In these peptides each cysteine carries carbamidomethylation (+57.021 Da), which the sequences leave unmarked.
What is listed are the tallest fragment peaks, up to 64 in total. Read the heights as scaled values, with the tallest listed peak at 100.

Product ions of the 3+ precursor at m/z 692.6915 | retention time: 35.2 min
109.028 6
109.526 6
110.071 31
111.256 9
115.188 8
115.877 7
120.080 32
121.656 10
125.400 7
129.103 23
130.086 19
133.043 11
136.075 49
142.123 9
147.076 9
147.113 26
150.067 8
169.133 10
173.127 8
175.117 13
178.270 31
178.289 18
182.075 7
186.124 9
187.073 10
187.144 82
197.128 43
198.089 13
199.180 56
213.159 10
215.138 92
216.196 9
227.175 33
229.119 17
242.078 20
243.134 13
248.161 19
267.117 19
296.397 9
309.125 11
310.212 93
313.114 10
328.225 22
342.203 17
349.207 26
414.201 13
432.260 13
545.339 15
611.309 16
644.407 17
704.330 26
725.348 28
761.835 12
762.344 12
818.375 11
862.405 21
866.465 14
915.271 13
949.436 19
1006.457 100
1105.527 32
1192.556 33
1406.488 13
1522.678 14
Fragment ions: y1+ +K = 147.113; y2+ +T = 248.161; y3+ +T = 349.207; y5+ +FD = 611.309; y6+ +N = 725.348; y7+ +H = 862.405; y8+ +S = 949.436; y9+ +G = 1006.457; y10+ +V = 1105.527; y11+ +S = 1192.556; y14++ +GSA = 704.330; y15+ +D = 1522.678; y15++ = 761.835; y16++ +L = 818.375; b2+ +IT = 215.138; b3+ +I = 328.225; y1-H2O+ = 129.103; y1-NH3+ = 130.086; b2-H2O+ = 197.128; b3-H2O+ = 310.212; a2+ = 187.144; internal IL-CO = 199.180; internal IL = 227.175; internal LD = 229.119; internal LLD = 342.203; imm H = 110.071; imm F = 120.080
First choice: ITILLDGSASVGSHNFDTTK - secure
Modifications: none
Molecular formula: C90H146N24O32
Calculated monoisotopic mass: 2075.0535 Da
Matched intensity: 67%
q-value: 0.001

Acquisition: Organism of origin: Homo sapiens. The sample: material: conditioned medium; strain: follower subpopulation. The enzyme used for digestion was trypsin. Which instrument and fragmentation? Thermo Orbitrap Fusion Lumos Tribrid and HCD.